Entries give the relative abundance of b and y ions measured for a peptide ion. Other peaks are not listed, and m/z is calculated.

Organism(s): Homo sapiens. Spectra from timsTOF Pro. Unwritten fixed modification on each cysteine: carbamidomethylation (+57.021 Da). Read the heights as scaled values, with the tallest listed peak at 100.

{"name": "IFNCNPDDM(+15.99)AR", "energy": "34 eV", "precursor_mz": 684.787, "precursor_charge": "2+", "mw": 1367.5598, "peaks": [[261.160, 31, "b2"], [375.203, 25, "b3"], [393.191, 22, "y3"], [508.218, 42, "y4"], [535.233, 25, "b4"], [623.245, 33, "y5"], [649.276, 22, "b5"], [720.298, 100, "y6"], [834.341, 36, "y7"], [994.372, 21, "y8"], [1108.415, 25, "y9"]]}

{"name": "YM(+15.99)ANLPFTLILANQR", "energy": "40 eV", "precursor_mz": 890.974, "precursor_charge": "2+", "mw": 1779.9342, "peaks": [[311.106, 94, "b2"], [382.143, 85, "b3"], [417.220, 76, "y3"], [488.258, 11, "y4"], [496.186, 47, "b4"], [601.342, 78, "y5"], [609.270, 94, "b5"], [714.426, 28, "y6"], [827.510, 39, "y7"], [928.557, 61, "y8"], [954.439, 25, "b8"], [1067.523, 34, "b9"], [1172.679, 100, "y10"], [1285.763, 22, "y11"], [1293.691, 32, "b11"], [1364.728, 32, "b12"], [1470.843, 22, "y13"]]}

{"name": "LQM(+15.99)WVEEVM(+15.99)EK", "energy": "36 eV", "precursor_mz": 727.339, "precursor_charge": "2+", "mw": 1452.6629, "peaks": [[276.155, 43, "y2"], [389.185, 100, "b3"], [423.191, 32, "y3"], [522.259, 56, "y4"], [575.265, 65, "b4"], [651.302, 33, "y5"], [780.344, 73, "y6"], [879.413, 78, "y7"], [1065.492, 36, "y8"], [1212.527, 33, "y9"]]}

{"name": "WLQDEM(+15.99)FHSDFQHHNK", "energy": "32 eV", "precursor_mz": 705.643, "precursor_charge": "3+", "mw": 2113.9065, "peaks": [[261.156, 48, "y2"], [300.171, 6, "b2"], [398.215, 66, "y3"], [405.704, 32, "y6^2"], [428.229, 23, "b3"], [506.733, 69, "y8^2"], [535.274, 32, "y4"], [575.263, 53, "y9^2"], [663.332, 23, "y5"], [672.299, 23, "b5"], [722.315, 40, "y11^2"], [786.836, 34, "y12^2"], [810.401, 31, "y6"], [819.334, 11, "b6"], [844.350, 47, "y13^2"], [859.357, 28, "b13^2"], [908.379, 70, "y14^2"], [925.427, 12, "y7"], [964.921, 100, "y15^2"], [966.403, 33, "b7"], [984.908, 31, "b15^2"], [1012.460, 13, "y8"], [1149.518, 11, "y9"]]}

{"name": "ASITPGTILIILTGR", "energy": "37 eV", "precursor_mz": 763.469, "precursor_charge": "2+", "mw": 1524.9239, "peaks": [[272.160, 59, "b3"], [373.208, 90, "b4"], [446.272, 100, "y4"], [470.261, 29, "b5"], [527.282, 56, "b6"], [559.356, 13, "y5"], [628.330, 69, "b7"], [672.440, 38, "y6"], [741.414, 21, "b8"], [785.524, 22, "y7"], [898.608, 37, "y8"], [999.656, 24, "y9"], [1056.678, 70, "y10"], [1153.730, 67, "y11"], [1254.778, 40, "y12"]]}

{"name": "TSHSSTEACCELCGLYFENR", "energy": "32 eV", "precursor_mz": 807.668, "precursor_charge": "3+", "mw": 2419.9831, "peaks": [[289.162, 34, "y2"], [413.178, 42, "b4"], [418.204, 63, "y3"], [421.214, 41, "y6^2"], [481.188, 56, "b9^2"], [529.740, 100, "y8^2"], [561.203, 75, "b10^2"], [565.273, 92, "y4"], [586.282, 41, "y9^2"], [601.258, 37, "b6"], [625.724, 44, "b11^2"], [682.266, 43, "b12^2"], [728.336, 61, "y5"], [730.300, 41, "b7"], [730.818, 58, "y11^2"], [762.282, 41, "b13^2"], [790.792, 49, "b14^2"], [801.337, 9, "b8"], [841.420, 35, "y6"], [898.442, 74, "y7"], [928.866, 46, "b16^2"], [961.368, 31, "b9"], [961.398, 48, "y15^2"], [1002.400, 65, "b17^2"], [1004.914, 40, "y16^2"], [1058.472, 26, "y8"], [1171.556, 16, "y9"], [1250.441, 32, "b11"], [1363.525, 28, "b12"]]}

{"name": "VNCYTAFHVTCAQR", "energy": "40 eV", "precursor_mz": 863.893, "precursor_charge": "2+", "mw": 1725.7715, "peaks": [[374.149, 32, "b3"], [374.215, 12, "y3"], [534.245, 52, "y4"], [635.293, 86, "y5"], [638.260, 86, "b5"], [734.361, 67, "y6"], [856.366, 69, "b7"], [871.420, 85, "y7"], [993.425, 41, "b8"], [1018.489, 45, "y8"], [1089.526, 34, "y9"], [1092.493, 100, "b9"], [1190.573, 50, "y10"]]}

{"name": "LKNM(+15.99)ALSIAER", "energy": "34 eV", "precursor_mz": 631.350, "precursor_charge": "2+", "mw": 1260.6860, "peaks": [[242.186, 35, "b2"], [356.229, 55, "b3"], [375.199, 29, "y3"], [488.283, 67, "y4"], [503.265, 31, "b4"], [574.302, 34, "b5"], [575.315, 49, "y5"], [687.386, 14, "b6"], [688.399, 100, "y6"], [759.436, 16, "y7"], [774.418, 43, "b7"], [906.471, 36, "y8"], [958.539, 44, "b9"], [1020.514, 69, "y9"]]}

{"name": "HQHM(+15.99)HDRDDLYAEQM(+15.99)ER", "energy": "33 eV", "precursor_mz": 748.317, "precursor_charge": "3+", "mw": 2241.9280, "peaks": [[451.197, 100, "y3"], [537.220, 41, "b8^2"], [550.219, 38, "b4"], [594.734, 58, "b9^2"], [651.276, 94, "b10^2"], [802.305, 58, "b6"], [847.365, 20, "y13^2"], [958.406, 48, "b7"], [989.413, 60, "y15^2"]]}

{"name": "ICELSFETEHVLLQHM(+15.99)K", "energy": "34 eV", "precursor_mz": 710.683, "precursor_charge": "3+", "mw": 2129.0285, "peaks": [[274.122, 64, "b2"], [294.148, 70, "y2"], [403.165, 49, "b3"], [431.207, 71, "y3"], [511.284, 83, "y8^2"], [516.249, 13, "b4"], [559.266, 51, "y4"], [603.281, 61, "b5"], [672.350, 53, "y5"], [673.308, 72, "b11^2"], [690.851, 22, "y11^2"], [764.385, 100, "y12^2"], [785.434, 37, "y6"], [807.901, 60, "y13^2"], [864.443, 50, "y14^2"], [918.951, 22, "b15^2"], [928.964, 55, "y15^2"], [992.469, 46, "b16^2"], [1008.979, 74, "y16^2"], [1458.693, 68, "b12"]]}

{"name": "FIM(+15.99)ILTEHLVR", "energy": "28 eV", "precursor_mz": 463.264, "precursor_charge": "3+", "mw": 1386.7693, "peaks": [[261.160, 12, "b2"], [262.669, 42, "y4^2"], [274.187, 22, "y2"], [377.714, 22, "y6^2"], [387.271, 35, "y3"], [408.195, 23, "b3"], [434.256, 27, "y7^2"], [490.798, 17, "y8^2"], [521.279, 26, "b4"], [524.330, 82, "y4"], [564.316, 20, "y9^2"], [653.373, 37, "y5"], [754.421, 100, "y6"], [867.505, 60, "y7"], [980.589, 17, "y8"]]}